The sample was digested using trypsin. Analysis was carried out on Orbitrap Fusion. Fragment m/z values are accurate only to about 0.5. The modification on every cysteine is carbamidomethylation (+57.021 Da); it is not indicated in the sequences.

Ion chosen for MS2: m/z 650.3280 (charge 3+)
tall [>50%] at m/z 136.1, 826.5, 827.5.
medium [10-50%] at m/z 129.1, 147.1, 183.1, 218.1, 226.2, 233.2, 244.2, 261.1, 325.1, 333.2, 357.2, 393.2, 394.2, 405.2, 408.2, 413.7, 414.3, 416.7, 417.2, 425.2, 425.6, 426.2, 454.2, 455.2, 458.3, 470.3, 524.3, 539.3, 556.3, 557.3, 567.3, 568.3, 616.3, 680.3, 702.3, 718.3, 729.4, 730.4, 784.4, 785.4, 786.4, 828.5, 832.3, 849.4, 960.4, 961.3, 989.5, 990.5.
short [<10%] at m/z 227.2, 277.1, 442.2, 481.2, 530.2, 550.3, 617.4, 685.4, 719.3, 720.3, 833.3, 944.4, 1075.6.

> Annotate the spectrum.
| m/z | ion |
|---|---|
| 147.1 | y1 |
| 616.3 | y5 |
| 729.4 | y6 |
| 826.5 | y7 |
| 413.7 | y7^2 |
| 989.5 | y8 |
| 277.1 | b2 |
| 405.2 | b3 |
| 718.3 | b6 |
| 832.3 | b7 |
| 416.7 | b7^2 |
| 960.4 | b8 |
| 481.2 | b8^2 |
| 136.1 | immonium Y |
| 617.4 | y5 iso1 |
| 719.3 | b6 iso1 |
| 833.3 | b7 iso1 |
| 961.3 | b8 iso1 |
| 990.5 | y8 iso1 |

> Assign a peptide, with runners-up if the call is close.
M(+15.99)EKPTDNQYPINELLK
Reliability: very high